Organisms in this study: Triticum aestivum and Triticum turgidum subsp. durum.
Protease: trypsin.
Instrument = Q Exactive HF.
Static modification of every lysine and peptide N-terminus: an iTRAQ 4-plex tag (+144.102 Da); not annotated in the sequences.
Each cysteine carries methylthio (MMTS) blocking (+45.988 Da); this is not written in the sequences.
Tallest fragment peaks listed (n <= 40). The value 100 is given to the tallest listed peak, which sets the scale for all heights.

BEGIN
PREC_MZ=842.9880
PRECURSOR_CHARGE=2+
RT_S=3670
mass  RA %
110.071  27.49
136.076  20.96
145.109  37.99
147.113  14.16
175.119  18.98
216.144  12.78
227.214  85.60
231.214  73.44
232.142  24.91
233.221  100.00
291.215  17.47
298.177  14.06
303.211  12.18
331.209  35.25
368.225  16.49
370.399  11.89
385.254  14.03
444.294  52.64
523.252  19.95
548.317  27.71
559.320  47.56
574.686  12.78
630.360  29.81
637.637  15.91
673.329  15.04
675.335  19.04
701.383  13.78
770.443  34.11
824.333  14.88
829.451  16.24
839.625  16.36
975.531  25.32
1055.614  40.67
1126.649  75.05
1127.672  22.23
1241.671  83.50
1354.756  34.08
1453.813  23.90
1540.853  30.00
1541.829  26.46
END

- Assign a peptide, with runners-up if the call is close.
  SVLDAATISGLQPLR - 0.99

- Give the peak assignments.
  1241.67 (y12) | 1126.65 (y11) | 444.29 (b3) | 559.32 (b4) | 1055.61 (y10) | 145.11 (intact tag) | 331.21 (b2) | 770.44 (y7) | 1354.76 (y13) | 630.36 (b5) | 232.14 (b1) | 1453.81 (y14) | 175.12 (y1) | 368.23 (y3-17) | 385.25 (y3) | 701.38 (b6) | 303.21 (a2)

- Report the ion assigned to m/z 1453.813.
  That's y14 at m/z 1453.813, in other words the last 14 residues (VLDAATISGLQPLR), charge 1+.

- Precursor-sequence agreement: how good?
  The calculated m/z is 842.9893, so the error is -1.6 ppm.

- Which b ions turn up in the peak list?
  b1, b2, b3, b4, b5 and b6.

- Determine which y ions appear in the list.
  y1, y3, y7, y10, y11, y12, y13 and y14.